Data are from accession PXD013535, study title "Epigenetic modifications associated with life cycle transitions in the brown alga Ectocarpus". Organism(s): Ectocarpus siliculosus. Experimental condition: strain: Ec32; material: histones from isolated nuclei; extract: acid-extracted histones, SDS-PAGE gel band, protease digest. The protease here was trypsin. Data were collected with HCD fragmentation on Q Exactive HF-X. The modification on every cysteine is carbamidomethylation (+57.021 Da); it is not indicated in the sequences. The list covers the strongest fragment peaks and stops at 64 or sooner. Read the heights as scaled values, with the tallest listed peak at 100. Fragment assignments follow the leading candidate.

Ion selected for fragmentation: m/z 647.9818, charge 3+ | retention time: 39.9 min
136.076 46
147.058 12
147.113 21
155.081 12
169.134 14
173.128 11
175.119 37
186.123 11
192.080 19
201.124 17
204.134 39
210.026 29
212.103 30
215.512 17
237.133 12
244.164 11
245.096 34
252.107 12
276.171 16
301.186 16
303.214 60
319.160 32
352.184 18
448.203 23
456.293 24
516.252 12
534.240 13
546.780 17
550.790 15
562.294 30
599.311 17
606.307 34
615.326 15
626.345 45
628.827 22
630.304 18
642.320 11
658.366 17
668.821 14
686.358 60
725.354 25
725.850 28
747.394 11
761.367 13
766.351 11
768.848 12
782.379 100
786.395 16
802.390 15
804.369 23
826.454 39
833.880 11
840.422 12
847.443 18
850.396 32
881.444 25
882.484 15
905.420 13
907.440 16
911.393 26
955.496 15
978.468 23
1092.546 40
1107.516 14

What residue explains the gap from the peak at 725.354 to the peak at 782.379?
The gap amounts to 57.025; the matching residue is glycine (G) at residue mass 57.021.

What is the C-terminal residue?
Residue: arginine (R).

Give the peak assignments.
* 175.119 = y1
* 303.214 = y2
* 562.294 = y5
* 725.354 = y6
* 782.379 = y7
* 881.444 = y8
* 1092.546 = y10
* 546.780 = y10++
* 668.821 = y12++
* 833.880 = y15++
* 276.171 = b2
* 606.307 = b5
* 352.184 = b6++
* 850.396 = b7
* 978.468 = y9-NH3
* 786.395 = b7-CH4SO
* 136.076 = imm(Y)

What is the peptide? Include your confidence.
FKGCLPM[+15.9949]PNVGYGSDKR (99%)

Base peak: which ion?
m/z 782.379 represents y7, namely the last 7 residues (GYGSDKR), charge 1+.